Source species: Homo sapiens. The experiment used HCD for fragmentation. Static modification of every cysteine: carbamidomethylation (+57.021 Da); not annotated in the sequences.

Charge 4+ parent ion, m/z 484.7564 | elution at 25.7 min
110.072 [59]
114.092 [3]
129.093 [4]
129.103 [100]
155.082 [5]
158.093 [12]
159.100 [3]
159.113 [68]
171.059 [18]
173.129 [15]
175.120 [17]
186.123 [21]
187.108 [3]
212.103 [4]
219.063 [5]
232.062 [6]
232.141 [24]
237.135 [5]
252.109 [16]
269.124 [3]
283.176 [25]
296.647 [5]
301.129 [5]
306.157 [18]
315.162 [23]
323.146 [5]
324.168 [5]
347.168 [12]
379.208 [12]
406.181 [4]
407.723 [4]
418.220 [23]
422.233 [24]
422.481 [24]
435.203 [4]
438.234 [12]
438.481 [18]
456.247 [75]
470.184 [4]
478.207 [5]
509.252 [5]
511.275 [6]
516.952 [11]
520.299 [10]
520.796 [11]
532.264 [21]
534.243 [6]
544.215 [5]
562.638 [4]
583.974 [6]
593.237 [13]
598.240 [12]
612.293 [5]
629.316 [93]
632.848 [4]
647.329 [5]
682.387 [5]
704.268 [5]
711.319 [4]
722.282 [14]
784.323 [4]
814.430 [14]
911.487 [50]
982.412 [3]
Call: SVHNAM(ox)QLKPGKPNGWR (99%)
Modified residues: oxidation on M6
Molecular formula: C84H134N28O23S
Mass error: +3.5 ppm
Explained intensity: 64%
Backbone bonds with an ion: 11 of 16
Residues the ladder does not order: S1-V2, N4-A5, M6-L8, G15-W16
Interpreted peaks:
y1	175.120
y3	418.220
y4	532.264
y5	629.316
y5++	315.162
y6++	379.208
y7	814.430
y7++	407.723
y8	911.487
y8++	456.247
y9++	520.299
y15+++	583.974
y15++++	438.234
b2	187.108
b3	324.168
b5	509.252
y1-NH3	158.093
y5-NH3	612.293
b3-H2O	306.157
a2	159.113
int PG	155.082
int GK	186.123
int PN	212.103
int VH	237.135
int HN	252.109
int PNG	269.124
int KPG	283.176
int HNA	323.146
int HNAM(ox)	470.184
immonium H	110.072
y15++++ 13C	438.481
y9++ 13C	520.796